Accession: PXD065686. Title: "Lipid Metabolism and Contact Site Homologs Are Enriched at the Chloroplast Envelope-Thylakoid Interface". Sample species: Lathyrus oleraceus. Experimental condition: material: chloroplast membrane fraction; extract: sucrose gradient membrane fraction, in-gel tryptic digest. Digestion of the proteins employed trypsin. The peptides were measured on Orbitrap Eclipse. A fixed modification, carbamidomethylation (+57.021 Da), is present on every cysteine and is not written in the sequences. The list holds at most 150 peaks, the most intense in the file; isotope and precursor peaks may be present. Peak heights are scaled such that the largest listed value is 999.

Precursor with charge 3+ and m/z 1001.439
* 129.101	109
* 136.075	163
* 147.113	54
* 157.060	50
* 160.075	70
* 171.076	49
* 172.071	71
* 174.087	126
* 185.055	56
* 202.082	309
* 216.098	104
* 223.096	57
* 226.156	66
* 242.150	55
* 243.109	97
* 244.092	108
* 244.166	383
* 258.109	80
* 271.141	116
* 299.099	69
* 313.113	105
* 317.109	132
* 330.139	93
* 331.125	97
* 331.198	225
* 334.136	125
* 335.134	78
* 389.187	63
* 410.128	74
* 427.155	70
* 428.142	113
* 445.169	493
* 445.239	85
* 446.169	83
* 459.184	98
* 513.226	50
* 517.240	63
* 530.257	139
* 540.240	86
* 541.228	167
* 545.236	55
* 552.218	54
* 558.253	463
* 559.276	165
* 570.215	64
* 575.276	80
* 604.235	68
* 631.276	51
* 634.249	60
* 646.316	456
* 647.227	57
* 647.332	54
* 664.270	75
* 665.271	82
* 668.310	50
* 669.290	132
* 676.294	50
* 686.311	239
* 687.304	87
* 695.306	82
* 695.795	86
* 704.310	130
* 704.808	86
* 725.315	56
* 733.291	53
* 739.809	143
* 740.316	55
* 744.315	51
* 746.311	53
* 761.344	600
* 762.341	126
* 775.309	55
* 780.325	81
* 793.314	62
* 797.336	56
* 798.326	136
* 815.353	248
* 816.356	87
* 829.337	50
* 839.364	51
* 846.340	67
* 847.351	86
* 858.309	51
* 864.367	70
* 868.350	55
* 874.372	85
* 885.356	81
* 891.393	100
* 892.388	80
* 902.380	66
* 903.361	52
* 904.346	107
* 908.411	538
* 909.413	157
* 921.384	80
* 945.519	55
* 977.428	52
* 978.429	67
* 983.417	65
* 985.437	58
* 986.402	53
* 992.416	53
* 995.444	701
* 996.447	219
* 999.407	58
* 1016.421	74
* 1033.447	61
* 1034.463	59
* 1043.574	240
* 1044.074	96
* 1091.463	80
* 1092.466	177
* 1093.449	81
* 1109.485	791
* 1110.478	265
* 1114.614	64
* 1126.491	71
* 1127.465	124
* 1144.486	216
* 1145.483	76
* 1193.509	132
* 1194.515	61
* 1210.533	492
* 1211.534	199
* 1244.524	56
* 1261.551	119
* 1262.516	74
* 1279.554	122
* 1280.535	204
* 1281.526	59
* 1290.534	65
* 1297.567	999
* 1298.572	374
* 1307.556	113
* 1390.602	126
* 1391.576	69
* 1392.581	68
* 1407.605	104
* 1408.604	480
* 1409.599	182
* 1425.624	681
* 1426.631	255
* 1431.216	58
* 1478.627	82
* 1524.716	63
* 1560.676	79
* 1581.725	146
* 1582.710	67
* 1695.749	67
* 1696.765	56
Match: NSDQLQESNQYNGVQSTNSFDSNNSPK - secure
Formula: C121H184N38O52
Intensity explained: 74%
Backbone bonds with an ion: 24 of 26
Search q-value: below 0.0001
Protein match: Rho termination factor-like N-terminal domain-containing protein (KIW84_061499, A0A9D5A4I8)
Precursor neutral mass: 3001.295 Da
Annotated peaks:
  129.101 y1-18
  136.075 immonium Y
  147.113 y1
  172.071 int NG
  174.087 a2
  185.055 b2-17
  202.082 b2
  216.098 int QS
  226.156 y2-18
  242.150 int QL
  243.109 int NQ
  244.092 int DQ
  244.166 y2
  258.109 int QE
  271.141 y5-18^2
  299.099 b3-18
  313.113 int SDQ-18
  317.109 b3
  330.139 int SNQ
  331.125 int SDQ
  331.198 y3
  335.134 int YNG
  427.155 b4-18
  428.142 b4-17
  445.169 b4
  445.239 y4
  446.169 b4+i
  459.184 int QESN
  530.257 a5
  540.240 b5-18
  541.228 b5-17
  558.253 b5
  646.316 y6
  669.290 b6-17
  686.311 b6
  704.310 y13-18^2
  704.808 y13-18^2+i
  744.315 y7-17
  761.344 y7
  762.341 y7+i
  797.336 b7-18
  798.326 b7-17
  815.353 b7
  816.356 b7+i
  885.356 b8-17
  891.393 y8-17
  892.388 y8-17+i
  902.380 b8
  908.411 y8
  909.413 y8+i
  977.428 y9-18
  985.437 y18-17^2
  995.444 y9
  996.447 y9+i
  999.407 b9-17
  1016.421 b9
  1092.466 y10-17
  1109.485 y10
  1127.465 b10-17
  1144.486 b10
  1145.483 b10+i
  1193.509 y11-17
  1194.515 y11-17+i
  1210.533 y11
  1211.534 y11+i
  1279.554 a11
  1280.535 y12-17
  1290.534 b11-17
  1297.567 y12
  1298.572 y12+i
  1307.556 b11
  1407.605 y13-18
  1408.604 y13-17
  1409.599 y13-17+i
  1425.624 y13
  1426.631 y13+i
  1478.627 b13
  1581.725 y15
  1695.749 y16
  1696.765 y16+i